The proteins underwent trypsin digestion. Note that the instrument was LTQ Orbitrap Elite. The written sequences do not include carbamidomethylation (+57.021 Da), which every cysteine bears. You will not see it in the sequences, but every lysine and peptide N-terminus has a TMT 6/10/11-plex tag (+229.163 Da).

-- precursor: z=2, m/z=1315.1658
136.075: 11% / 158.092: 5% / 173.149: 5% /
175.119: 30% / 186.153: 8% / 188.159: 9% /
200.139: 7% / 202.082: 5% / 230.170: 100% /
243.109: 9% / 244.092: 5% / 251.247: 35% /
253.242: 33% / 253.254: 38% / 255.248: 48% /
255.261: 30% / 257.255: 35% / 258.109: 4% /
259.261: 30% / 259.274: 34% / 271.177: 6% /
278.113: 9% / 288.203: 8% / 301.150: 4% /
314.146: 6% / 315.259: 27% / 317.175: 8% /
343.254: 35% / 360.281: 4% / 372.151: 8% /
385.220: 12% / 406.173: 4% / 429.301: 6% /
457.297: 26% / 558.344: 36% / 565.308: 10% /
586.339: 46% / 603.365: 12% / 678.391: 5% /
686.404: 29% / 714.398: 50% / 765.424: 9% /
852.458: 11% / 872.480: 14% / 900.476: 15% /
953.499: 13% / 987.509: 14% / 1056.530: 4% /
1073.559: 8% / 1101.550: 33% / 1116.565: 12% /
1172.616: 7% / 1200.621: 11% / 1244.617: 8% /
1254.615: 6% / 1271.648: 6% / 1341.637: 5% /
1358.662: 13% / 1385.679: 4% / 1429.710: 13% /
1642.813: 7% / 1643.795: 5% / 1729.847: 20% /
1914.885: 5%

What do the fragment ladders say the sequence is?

The uncharged mass of the precursor at m/z 1315.1658 (2+) is 2628.317 Da.

Reading from the C-terminal end, the y series starts at water plus a proton (19.018):
y1 175.119: +156.101 = R
y2 288.203: +113.084 = L/I
y4 565.308: +277.105 = a gap that fits N + Y (order open)
y5 678.391: +113.083 = L/I
y6 765.424: +87.033 = S
y7 852.458: +87.034 = S
y8 953.499: +101.041 = T
y9 1116.565: +163.066 = Y
y10 1244.617: +128.052 = Q
y11 1358.662: +114.045 = N
y12 1429.710: +71.048 = A
y14 1642.813: +213.103 = a gap that fits G + R, or N + V (order open)
y15 1729.847: +87.034 = S
From: last y ion; to: whole peptide (MH+); difference: 899.48 = an open gap

b ions in order from the N-terminus, measured from a proton (1.007):
b1 343.254: +342.247 = L/I with the terminal +229.16
b2 457.297: +114.043 = N
b3 586.339: +129.042 = E
b4 714.398: +128.059 = Q
b5 900.476: +186.078 = W
b6 987.509: +87.033 = S
b7 1101.550: +114.041 = N
b8 1200.621: +99.071 = V
b9 1271.648: +71.027 = A

Combined: LNEQWSNVANQYTSSL[277.105 Da]LR. These steps give only the mass of each gap. Each L may be isoleucine.

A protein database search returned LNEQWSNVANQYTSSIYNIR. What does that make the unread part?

The gap of 277.105 is YN, calculated 277.106.
Peptide mass: 2628.314 Da (calculated).

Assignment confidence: very strong, 99%
Annotated peaks: 136.08 imm Y, 158.09 y1-NH3, 175.12 y1, 202.08 internal SN, 230.17 intact tag, 243.11 internal NQ, 244.09 internal NE, 258.11 internal EQ, 271.18 y2-NH3, 278.11 internal YN, 288.20 y2, 301.15 internal SNV, 314.15 internal ANQ, 315.26 a1, 343.25 b1, 372.15 internal NEQ, 385.22 y3-NH3, 406.17 internal NQY, 429.30 a2, 457.30 b2, 558.34 a3, 565.31 y4, 586.34 b3, 678.39 y5, 686.40 a4, 714.40 b4, 765.42 y6, 852.46 y7, 872.48 a5, 900.48 b5, 953.50 y8, 987.51 b6, 1073.56 a7, 1101.55 b7, 1116.57 y9, 1172.62 a8, 1200.62 b8, 1244.62 y10, 1271.65 b9, 1341.64 y11-NH3, 1358.66 y11, 1429.71 y12, 1642.81 y14, 1729.85 y15